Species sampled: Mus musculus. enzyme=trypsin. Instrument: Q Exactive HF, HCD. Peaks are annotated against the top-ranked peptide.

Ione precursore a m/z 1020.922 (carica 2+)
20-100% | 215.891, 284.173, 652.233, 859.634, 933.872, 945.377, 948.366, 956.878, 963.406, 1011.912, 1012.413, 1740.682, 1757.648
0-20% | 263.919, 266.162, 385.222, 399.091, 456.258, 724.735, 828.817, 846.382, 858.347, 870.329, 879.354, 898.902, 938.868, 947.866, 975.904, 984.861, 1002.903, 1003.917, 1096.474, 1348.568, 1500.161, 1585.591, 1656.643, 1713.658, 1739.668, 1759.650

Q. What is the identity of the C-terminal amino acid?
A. Lysine [K].

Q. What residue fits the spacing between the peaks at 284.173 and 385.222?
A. They sit 101.049 apart, and that matches threonine (T) (residue mass 101.048).

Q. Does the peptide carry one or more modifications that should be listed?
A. Yes, report deamidation on N7 and carbamidomethylation on C11.

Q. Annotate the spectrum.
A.
| m/z | ion |
|---|---|
| 284.173 | y2 +HK |
| 385.222 | y3 +T |
| 456.258 | y4 +A |
| 846.382 | y7 +TC(cam)E |
| 1096.474 | y9 +SY |
| 1348.568 | y11 +HN(deam) |
| 898.902 | y14²⁺ +YER |
| 963.406 | y15²⁺ +E |
| 945.377 | b7 |
| 1585.591 | b12 |
| 1656.643 | b13 +A |
| 828.817 | b13²⁺ |
| 1757.648 | b14 +T |
| 879.354 | b14²⁺ |
| 947.866 | b15²⁺ +H |
| 266.162 | y2-H2O |
| 1739.668 | b14-H2O |
| 870.329 | b14-H2O²⁺ |
| 938.868 | b15-H2O²⁺ |
| 1011.912 | p-H2O²⁺ |
| 1012.413 | p-NH3²⁺ |
| 948.366 | b15²⁺+i |
| 1740.682 | b14-H2O+i |

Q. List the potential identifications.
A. DEYERHN(deam)SYTC(cam)EATHK
Confidence: firm, 98%
Competing matches: none

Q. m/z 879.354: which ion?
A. At m/z 879.354: b14²⁺, corresponding to the first 14 residues (DEYERHNSYTCEAT), charge 2+.

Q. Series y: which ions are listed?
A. y2, y3, y4, y7, y9, y11, y14 and y15.

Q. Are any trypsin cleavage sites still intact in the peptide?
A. 1, C-terminal to R5.

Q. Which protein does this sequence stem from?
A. Immunoglobulin kappa constant (Igkc, P01837), residues 77 to 92 (not unique: other genes encoding it, 13).